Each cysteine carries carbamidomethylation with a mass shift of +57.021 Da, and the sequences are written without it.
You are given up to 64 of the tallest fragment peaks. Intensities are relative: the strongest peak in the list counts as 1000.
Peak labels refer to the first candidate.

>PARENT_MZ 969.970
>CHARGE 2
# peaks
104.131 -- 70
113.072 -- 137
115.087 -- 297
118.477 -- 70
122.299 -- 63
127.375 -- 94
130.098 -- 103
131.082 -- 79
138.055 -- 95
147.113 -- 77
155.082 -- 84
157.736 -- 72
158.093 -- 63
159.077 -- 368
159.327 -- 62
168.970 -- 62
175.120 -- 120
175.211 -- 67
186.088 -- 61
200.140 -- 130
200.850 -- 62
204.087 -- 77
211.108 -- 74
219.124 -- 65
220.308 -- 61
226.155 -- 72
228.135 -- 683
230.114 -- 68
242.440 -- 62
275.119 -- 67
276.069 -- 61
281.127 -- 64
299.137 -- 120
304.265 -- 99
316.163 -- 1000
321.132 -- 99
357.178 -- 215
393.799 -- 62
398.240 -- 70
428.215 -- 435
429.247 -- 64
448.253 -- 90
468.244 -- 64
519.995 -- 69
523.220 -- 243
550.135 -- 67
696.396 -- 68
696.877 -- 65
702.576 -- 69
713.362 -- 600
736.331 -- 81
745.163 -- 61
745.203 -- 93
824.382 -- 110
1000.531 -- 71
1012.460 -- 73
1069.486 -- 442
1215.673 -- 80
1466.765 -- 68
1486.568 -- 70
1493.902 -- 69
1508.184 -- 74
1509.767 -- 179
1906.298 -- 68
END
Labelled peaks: no assignments
Top candidate: unknown
Neutral mass: 1937.925 Da

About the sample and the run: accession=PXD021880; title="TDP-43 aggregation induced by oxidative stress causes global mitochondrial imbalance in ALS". In terms of species, the sample is from Mus musculus. Protein digestion was performed with trypsin. Acquisition was done on Q Exactive HF. Processing: isotope clusters collapsed and converted to charge 1; other peaks left as measured.